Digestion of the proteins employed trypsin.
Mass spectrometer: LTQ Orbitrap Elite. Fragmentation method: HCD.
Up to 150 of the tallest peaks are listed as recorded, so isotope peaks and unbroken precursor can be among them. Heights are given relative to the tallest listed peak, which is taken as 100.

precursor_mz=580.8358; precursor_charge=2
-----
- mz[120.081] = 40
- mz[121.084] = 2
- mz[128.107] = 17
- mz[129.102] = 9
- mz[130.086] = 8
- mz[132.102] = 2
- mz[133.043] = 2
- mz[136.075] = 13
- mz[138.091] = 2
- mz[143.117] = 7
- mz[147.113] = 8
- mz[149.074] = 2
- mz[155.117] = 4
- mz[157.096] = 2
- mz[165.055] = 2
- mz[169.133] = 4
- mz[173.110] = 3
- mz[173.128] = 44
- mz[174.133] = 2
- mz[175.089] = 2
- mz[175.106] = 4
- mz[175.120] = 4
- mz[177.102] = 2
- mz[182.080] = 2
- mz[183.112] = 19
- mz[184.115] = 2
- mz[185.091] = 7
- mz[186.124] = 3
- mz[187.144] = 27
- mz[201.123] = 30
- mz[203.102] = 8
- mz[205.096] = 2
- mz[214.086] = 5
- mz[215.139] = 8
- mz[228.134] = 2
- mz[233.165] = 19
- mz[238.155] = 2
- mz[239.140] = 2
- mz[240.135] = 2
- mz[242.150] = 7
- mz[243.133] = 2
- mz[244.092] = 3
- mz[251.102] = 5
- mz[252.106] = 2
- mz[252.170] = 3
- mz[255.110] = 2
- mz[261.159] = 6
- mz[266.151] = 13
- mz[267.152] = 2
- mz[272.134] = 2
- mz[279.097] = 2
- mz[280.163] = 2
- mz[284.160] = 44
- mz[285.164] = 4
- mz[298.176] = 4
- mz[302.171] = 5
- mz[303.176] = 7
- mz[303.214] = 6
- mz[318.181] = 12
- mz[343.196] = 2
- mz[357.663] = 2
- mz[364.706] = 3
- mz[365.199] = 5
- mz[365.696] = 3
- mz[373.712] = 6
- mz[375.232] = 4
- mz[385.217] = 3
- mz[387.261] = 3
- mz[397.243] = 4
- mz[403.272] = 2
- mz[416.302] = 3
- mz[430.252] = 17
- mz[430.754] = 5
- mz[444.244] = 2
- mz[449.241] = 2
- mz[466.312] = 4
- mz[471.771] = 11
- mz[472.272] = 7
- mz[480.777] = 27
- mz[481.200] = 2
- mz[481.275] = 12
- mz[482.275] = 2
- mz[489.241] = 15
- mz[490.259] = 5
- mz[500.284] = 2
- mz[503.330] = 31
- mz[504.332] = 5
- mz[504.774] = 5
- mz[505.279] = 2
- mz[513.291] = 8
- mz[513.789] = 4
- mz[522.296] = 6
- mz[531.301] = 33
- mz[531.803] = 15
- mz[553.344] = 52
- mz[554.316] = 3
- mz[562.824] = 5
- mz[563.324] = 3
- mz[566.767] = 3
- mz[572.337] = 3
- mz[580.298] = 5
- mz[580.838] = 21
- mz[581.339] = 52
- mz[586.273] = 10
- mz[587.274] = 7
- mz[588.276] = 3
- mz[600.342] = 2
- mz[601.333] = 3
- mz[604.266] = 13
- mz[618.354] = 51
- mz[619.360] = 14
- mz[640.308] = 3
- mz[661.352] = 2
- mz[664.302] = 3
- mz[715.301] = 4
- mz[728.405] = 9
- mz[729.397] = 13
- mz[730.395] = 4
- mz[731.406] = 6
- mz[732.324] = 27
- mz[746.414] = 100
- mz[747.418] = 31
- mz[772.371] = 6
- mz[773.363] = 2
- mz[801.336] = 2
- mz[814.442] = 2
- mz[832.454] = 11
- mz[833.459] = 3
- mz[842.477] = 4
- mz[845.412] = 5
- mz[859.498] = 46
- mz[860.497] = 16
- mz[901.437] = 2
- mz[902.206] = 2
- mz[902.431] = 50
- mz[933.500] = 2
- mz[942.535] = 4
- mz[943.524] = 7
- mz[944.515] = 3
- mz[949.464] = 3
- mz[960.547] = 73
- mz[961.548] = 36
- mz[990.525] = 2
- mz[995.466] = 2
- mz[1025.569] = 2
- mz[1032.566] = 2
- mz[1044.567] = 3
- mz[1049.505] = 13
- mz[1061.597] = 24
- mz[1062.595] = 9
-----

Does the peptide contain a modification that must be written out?
No.

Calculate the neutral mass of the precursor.
1159.657 Da, obtained as 2 × (m/z − 1.00728).

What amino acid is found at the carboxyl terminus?
Residue: lysine (K).

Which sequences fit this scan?
#1 VTTLQDSIRK, 0.99

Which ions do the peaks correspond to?
746.41 y_6; 960.55 y_8; 618.35 y_5; 859.50 y_7; 284.16 b_3-H2O; 173.13 a_2; 961.55 y_8 isotope; 531.30 y_9 2+; 747.42 y_6 isotope; 503.33 y_4; 201.12 b_2; 480.78 y_8 2+; 187.14 int. TL-CO; 1061.60 y_9; 580.84 prec 2+; 183.11 b_2-H2O; 430.25 y_7 2+; 860.50 y_7 isotope; 531.80 y_9 2+ isotope; 619.36 y_5 isotope; 481.28 y_8 2+ isotope; 471.77 y_8-H2O 2+; 728.41 y_6-H2O; 1062.60 y_9 isotope; 129.10 y_1-H2O; 147.11 y_1; 215.14 int. TL; 203.10 int. TT; 130.09 y_1-NH3; 472.27 y_8-H2O 2+ isotope; 242.15 int. LQ; 943.52 y_8-NH3; 185.09 int. TT-H2O; 303.21 y_2; 373.71 y_6 2+; 522.30 y_9-H2O 2+; 302.17 b_3; 504.33 y_4 isotope; 430.75 y_7 2+ isotope; 365.20 y_6-NH3 2+; 397.24 b_4-H2O; 175.11 int. TT-CO; 942.54 y_8-H2O; 842.48 y_7-NH3; 285.16 b_3-H2O isotope; 364.71 y_6-H2O 2+; 416.30 y_3; 1044.57 y_9-NH3; 601.33 y_5-NH3; 244.09 int. QD; 184.12 b_2-H2O isotope; 444.24 int. TTLQ; 343.20 int. TLQ; 174.13 a_2 isotope; 600.34 y_5-H2O

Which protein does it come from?
Thrombospondin-1 (THBS1, P07996), residues 291 to 300.